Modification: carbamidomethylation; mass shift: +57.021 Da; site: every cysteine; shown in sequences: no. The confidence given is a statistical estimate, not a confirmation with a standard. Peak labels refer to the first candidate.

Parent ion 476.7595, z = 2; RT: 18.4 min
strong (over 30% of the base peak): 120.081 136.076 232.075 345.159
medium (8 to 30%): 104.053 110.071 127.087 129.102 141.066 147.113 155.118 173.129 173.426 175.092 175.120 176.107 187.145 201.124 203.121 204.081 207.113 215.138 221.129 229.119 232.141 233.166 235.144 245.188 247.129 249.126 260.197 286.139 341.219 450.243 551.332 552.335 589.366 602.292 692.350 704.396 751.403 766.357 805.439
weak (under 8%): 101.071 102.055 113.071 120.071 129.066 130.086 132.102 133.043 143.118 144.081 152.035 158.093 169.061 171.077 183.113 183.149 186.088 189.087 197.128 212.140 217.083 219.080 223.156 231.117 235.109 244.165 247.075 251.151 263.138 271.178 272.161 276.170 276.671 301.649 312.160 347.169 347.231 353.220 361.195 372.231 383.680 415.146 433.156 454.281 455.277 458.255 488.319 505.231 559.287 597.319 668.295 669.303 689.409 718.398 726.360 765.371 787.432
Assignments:
imm. F	120.081
y1-NH3	158.093
y1	175.120
a2	221.129
b2-H2O	231.117
b2	249.126
y2-NH3	271.178
y4	488.319
y5	589.366
y6	704.396
y7-H2O	787.432
y7	805.439
Rank 1: FTDTSLIR (99%)
Monoisotopic mass: 951.5025 Da
Error: +2.0 ppm
Matched intensity: 22%
Bond coverage: 5 of 7
Observed mass: 951.504 Da

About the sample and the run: The biological material was derived from Arabidopsis thaliana. Recorded for this sample: strain: T87 cell line; material: cultured cells; genotype: stably expressing 3xFLAG-10xHis-NRPE1 and GFP; extract: anti-FLAG affinity purified Pol V complex; medium: JPL3 medium. Protein cleavage by trypsin. The fragmentation method was HCD, and the measurements were made on Q Exactive.